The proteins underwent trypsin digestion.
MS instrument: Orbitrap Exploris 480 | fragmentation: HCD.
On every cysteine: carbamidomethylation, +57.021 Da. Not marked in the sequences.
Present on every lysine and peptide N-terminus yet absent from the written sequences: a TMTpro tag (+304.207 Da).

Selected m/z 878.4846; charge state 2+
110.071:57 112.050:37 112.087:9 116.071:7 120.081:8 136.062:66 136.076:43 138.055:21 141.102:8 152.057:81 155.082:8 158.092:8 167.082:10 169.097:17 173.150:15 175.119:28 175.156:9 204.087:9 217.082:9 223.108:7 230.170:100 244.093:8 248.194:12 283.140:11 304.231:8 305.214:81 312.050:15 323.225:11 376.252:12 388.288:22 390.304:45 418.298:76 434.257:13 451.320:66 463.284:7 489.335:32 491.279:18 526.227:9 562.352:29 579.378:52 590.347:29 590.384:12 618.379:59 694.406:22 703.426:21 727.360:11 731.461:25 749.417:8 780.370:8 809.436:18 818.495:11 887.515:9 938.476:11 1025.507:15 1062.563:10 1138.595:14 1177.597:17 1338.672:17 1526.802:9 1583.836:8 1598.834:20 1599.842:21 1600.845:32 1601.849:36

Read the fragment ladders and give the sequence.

The 2+ precursor ion, m/z 878.4846, has neutral mass 1754.955 Da.

y ions: C-terminus first, starting mass water plus a proton (19.018):
y1 451.320: +432.302 = K(+304.21)
y2 579.378: +128.058 = Q
y3 694.406: +115.028 = D
y4 809.436: +115.030 = D
y5 938.476: +129.040 = E
y6 1025.507: +87.031 = S
y7 1138.595: +113.088 = L/I
y9 1338.672: +200.077 = a gap that fits A + E (order open)
Step from the final y ion to the whole peptide (MH+): 417.29 = L/I with the terminal +304.21

From the N-terminus, the b series, with one proton (1.007) as its origin:
b1 418.298: +417.291 = L/I with the terminal +304.21
b2 489.335: +71.037 = A
b3 618.379: +129.044 = E
b4 731.461: +113.082 = L/I
b5 818.495: +87.034 = S
b7 1062.563: +244.068 = a gap that fits D + E (order open)
b8 1177.597: +115.034 = D
The whole peptide (MH+ - H2O) lies 560.35 above the last b ion, matching a gap that fits K(+304.21) + Q (order open)

For the matched peptide, IAELSEDDQK, the calculated mass is 1754.955 Da. Caveat: nothing in these steps tells L from I.

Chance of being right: 0.99
Peak assignments: {"305.21": "tag ion", "418.30": "b1+", "451.32": "y1+", "618.38": "b3+", "579.38": "y2+", "390.30": "a1+", "489.34": "b2+", "562.35": "y2-NH3+", "731.46": "b4+", "694.41": "y3+", "809.44": "y4+", "1177.60": "b8+", "1338.67": "y9+", "1025.51": "y6+", "1138.60": "y7+", "590.38": "a3+", "818.50": "b5+", "938.48": "y5+", "1062.56": "b7+"}